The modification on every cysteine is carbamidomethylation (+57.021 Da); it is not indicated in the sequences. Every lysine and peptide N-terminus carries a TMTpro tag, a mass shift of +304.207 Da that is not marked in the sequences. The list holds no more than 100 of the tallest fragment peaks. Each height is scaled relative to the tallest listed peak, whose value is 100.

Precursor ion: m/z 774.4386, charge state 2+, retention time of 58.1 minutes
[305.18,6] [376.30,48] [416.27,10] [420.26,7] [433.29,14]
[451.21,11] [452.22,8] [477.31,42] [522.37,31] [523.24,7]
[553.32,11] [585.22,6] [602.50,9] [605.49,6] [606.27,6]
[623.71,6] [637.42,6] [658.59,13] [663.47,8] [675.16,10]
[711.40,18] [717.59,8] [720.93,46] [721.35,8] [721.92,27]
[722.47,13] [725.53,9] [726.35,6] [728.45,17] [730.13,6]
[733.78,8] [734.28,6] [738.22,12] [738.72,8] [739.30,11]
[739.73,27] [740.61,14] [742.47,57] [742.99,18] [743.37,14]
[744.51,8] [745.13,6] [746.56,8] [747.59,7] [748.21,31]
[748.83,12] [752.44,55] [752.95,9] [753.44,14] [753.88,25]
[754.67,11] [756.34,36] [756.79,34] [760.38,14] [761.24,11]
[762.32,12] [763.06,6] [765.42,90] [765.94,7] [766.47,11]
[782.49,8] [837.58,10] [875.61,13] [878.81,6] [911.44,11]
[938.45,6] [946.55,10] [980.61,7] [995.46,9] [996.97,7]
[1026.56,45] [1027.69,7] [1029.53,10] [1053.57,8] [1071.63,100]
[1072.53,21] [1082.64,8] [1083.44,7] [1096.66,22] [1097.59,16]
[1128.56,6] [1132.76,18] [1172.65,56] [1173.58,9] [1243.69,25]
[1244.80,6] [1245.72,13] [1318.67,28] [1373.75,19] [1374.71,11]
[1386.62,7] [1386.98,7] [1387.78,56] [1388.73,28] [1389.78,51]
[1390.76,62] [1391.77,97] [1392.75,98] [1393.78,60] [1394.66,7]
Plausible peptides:
- ATPTLSAGELQR	0.99
PTMs: only the fixed ones | Molecular formula: C60[13C]7H115N17[15N]2O22 | Calculated monoisotopic mass: 1546.8640 Da | Precursor error: -0.8 ppm | Backbone bonds with an ion: 8 of 11 | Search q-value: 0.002 | Protein match: UvrABC system protein A (KY5_7435c, A0A291QLV9) | Position in protein: 347-358 | Precursor neutral mass: 1546.863 Da | Order not fixed by the main ion series: P3-L5, G8-E9
Assignments: 376.30: b1, 416.27: y3, 477.31: b2, 585.22: y5-NH3, 602.50: y5, 760.38: y7, 765.42: parent-H2O++, 875.61: b6, 946.55: b7, 1053.57: y10-H2O, 1071.63: y10, 1072.53: y10 iso1, 1132.76: b9, 1172.65: y11, 1173.58: y11 iso1, 1245.72: b10, 1373.75: b11, 1374.71: b11 iso1

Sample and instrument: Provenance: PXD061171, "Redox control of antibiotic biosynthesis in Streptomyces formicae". The origin of the sample is Streptomyces formicae. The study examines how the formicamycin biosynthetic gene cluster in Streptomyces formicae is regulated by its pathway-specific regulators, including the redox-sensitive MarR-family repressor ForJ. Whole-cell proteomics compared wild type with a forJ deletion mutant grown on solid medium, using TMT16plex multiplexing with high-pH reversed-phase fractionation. Experimental condition: material: whole-cell biomass; medium: SFM agar; time: 5 days growth. Digestion enzyme: trypsin. Fragmentation by CID; spectra measured on Orbitrap Eclipse. The fragment scans are low resolution (about ±0.5 m/z).